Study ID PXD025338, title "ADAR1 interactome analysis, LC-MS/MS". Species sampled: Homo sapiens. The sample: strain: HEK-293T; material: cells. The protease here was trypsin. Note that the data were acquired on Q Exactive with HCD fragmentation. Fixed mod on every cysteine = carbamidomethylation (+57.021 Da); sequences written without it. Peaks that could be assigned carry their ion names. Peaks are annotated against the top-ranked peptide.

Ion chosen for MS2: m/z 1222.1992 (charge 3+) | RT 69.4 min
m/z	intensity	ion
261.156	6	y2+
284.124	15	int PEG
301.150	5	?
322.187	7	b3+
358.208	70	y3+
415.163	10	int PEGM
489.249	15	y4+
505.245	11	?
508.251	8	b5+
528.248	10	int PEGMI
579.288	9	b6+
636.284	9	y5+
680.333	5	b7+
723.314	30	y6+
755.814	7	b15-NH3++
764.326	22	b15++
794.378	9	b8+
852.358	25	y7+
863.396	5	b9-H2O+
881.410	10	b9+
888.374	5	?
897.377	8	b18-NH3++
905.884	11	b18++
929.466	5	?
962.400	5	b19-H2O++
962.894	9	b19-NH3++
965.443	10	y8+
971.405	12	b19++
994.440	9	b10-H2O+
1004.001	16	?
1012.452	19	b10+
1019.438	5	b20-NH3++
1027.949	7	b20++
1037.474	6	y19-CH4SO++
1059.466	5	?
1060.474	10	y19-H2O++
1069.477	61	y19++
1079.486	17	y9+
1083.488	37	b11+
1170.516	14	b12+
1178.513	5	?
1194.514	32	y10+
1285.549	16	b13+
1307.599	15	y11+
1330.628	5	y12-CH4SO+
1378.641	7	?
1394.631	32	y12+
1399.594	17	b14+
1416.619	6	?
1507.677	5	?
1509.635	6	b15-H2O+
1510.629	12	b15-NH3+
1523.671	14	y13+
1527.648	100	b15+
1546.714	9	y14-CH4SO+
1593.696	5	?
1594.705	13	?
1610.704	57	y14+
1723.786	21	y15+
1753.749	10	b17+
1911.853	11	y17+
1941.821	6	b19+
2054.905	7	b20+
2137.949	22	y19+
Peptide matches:
1. ALHGEATNSMASDNQPEGMISESLDNLESM(+15.99)MPNK (70%)
2. ALHGEATNSMASDNQPEGMISESLDNLESMM(+15.99)PNK (30%)
Same sequence; the site is what is uncertain.
Protein: Double-stranded RNA-specific adenosine deaminase (ADAR, P55265); Position in protein: 679-712; Measured neutral mass: 3663.576 Da